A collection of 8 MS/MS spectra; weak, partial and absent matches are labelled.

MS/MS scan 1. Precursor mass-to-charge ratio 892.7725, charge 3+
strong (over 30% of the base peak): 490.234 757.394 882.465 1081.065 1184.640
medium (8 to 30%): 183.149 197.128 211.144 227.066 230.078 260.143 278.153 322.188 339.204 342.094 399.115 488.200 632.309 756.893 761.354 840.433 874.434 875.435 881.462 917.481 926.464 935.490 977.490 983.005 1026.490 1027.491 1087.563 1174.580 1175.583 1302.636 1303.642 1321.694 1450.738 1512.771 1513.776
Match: EDDGVPVIC(+71.04)QVEHPAVTGNLQTQR
How sure: weak
What each peak is:
917.481	y8
1184.640	y11
1321.694	y12
1450.738	y13
926.464	y16^2+
983.005	y17^2+
1081.065	y19^2+
227.066	b2-H2O
342.094	b3-H2O
399.115	b4-H2O

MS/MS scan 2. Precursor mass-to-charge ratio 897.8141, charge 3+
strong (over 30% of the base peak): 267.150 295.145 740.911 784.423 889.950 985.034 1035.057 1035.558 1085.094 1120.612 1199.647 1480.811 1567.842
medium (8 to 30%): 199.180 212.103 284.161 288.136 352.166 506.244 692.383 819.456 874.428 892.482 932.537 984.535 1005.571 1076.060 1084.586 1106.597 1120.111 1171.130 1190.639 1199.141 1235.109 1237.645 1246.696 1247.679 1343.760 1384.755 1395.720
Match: FFGTAVTC(+71.04)LLSPHSQVLTAATQSLK
How sure: moderate
What each peak is:
819.456	y8
932.537	y9
1246.696	y12
692.383	y13^2+
1480.811	y14
740.911	y14^2+
1567.842	y15
784.423	y15^2+
984.535	y18^2+
1035.057	y19^2+
1084.586	y20^2+
1120.111	y21^2+
1199.141	y23^2+
295.145	b2
352.166	b3
1190.639	y23-NH3^2+
506.244	b5-H2O
267.150	a2
288.136	int. C(+71.04)L
1035.558	y19^2+ iso1
1085.094	y20^2+ iso1
1120.612	y21^2+ iso1

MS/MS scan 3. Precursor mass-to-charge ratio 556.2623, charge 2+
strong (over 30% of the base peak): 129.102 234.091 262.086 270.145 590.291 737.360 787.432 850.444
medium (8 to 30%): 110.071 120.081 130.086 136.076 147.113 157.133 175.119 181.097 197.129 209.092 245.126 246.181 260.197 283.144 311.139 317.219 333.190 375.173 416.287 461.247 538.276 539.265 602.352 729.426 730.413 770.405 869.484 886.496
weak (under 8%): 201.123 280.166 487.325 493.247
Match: SC(+71.04)LFEQGTR
How sure: moderate
What each peak is:
175.119	y1
333.190	y3
461.247	y4
590.291	y5
737.360	y6
850.444	y7
262.086	b2
375.173	b3
234.091	a2
120.081	imm. F

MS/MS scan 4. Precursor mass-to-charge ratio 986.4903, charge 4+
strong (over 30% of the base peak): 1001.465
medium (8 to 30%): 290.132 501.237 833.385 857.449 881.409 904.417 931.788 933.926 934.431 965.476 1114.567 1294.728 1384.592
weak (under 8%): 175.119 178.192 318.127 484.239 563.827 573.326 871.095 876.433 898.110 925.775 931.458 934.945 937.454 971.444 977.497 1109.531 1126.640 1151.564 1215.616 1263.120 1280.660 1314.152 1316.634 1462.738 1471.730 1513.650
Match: MWYNFDHNYLKPLLTHSGPPLTTTLPAC(+57.02)C(+57.02)GPIAR with an M+1 precursor
How sure: strong
What each peak is:
175.119	y1
833.385	y7
904.417	y8
1001.465	y9
501.237	y9^2+
1114.567	y10
1215.616	y11
1316.634	y12
318.127	b2
1384.592	b10
1109.531	b18^2+
1263.120	b21^2+
1462.738	b25-NH3^2+
290.132	a2

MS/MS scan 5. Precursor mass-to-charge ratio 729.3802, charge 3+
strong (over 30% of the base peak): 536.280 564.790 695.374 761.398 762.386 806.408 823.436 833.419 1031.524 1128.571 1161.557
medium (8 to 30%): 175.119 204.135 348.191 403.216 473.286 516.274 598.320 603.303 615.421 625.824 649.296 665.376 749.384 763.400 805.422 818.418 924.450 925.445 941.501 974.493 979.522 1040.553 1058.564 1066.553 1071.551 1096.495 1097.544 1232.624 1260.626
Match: AHPPVTSAPLSPPQPND(+57.02)LYK
How sure: very weak
Close rivals: AHPPVTSAPLSPPQPNDLYK(+57.02) (very weak)
What each peak is under the best match:
806.408	y6
1031.524	y8
1128.571	y9
564.790	y9^2+
403.216	b4
761.398	b8
1058.564	b11
1040.553	b11-H2O

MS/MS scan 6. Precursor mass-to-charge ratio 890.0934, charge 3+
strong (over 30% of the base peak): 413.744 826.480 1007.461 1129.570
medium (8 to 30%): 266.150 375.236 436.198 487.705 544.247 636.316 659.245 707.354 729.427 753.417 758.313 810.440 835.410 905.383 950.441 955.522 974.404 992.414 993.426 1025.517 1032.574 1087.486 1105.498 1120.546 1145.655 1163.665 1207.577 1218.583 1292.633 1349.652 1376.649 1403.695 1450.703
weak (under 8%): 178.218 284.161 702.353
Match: HGGEDYVFSLLTGYC(+71.04)EPPTGVSLR
How sure: strong
What each peak is:
375.236	y3
729.427	y7
826.480	y8
413.744	y8^2+
955.522	y9
1129.570	y10
1292.633	y11
1349.652	y12
1450.703	y13
659.245	b6
758.313	b7
905.383	b8
992.414	b9
1105.498	b10
1218.583	b11
1376.649	b13
974.404	b9-H2O
487.705	b9-H2O^2+
1087.486	b10-H2O
544.247	b10-H2O^2+
993.426	b9 iso1

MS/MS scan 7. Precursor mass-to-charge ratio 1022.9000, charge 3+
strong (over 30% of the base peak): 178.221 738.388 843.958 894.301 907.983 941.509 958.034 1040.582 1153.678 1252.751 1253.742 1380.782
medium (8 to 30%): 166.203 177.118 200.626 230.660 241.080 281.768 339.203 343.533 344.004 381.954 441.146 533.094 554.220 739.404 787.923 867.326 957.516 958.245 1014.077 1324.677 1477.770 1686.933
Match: HAFEIIHLLTGENPLQ(+0.98)VLVNAIINSGPR
How sure: very weak
Close rivals: HAFEIIHLLTGEN(+0.98)PLQVLVNAIINSGPR (very weak)
What each peak is under the best match:
941.509	y9
1040.582	y10
1153.678	y11
1252.751	y12
738.388	b13^2+
907.983	b16^2+
957.516	b17^2+
1014.077	b18^2+
739.404	y7-NH3

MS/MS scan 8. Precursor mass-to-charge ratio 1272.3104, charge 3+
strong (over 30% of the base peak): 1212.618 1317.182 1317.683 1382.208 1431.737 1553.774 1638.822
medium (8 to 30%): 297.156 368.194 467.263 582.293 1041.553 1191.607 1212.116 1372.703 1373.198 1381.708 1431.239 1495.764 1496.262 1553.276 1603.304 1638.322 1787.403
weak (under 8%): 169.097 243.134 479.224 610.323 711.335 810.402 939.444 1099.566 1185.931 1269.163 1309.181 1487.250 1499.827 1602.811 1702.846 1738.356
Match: IEPAQAVDEVEPLPEDYYTRPVN(+0.98)LTEVTTLQQR
How sure: weak
Close rivals: IEPAQAVDEVEPLPEDYYTRPVNLTEVTTLQQ(+0.98)R (very weak); IEPAQAVDEVEPLPEDYYTRPVNLTEVTTLQ(+0.98)QR (very weak)
What each peak is under the best match:
1499.827	y13
1099.566	y18^2+
1212.618	y20^2+
1269.163	y21^2+
1317.683	y22^2+
1382.208	y23^2+
1431.737	y24^2+
1496.262	y25^2+
1553.774	y26^2+
1603.304	y27^2+
1638.822	y28^2+
1702.846	y29^2+
1738.356	y30^2+
1191.607	y31^3+
243.134	b2
610.323	b6
1309.181	y22-NH3^2+
1373.198	y23-H2O^2+
1487.250	y25-H2O^2+
169.097	int. PA
297.156	int. PAQ
368.194	int. PAQA
467.263	int. PAQAV
582.293	int. PAQAVD

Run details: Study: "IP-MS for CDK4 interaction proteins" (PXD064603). The sample is from Homo sapiens. Flag immunoprecipitation-mass spectrometry was used to find proteins that interact with CDK4, seeking deubiquitinases that control CDK4 stability. HEK-293T cells were transfected with Flag-tagged CDK4 or an empty Flag vector and the anti-Flag pull-downs were compared. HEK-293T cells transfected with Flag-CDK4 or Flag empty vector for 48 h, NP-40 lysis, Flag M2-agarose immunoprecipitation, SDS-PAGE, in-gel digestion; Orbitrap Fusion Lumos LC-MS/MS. The sample: strain: HEK-293T; material: cells; genotype: Flag empty vector; treatment: anti-Flag immunoprecipitation; time: 48 h after transfection; extract: Flag M2-agarose pull-down, SDS-PAGE. Proteolytic enzyme: trypsin. Instrument: Orbitrap Fusion Lumos; fragmentation: HCD.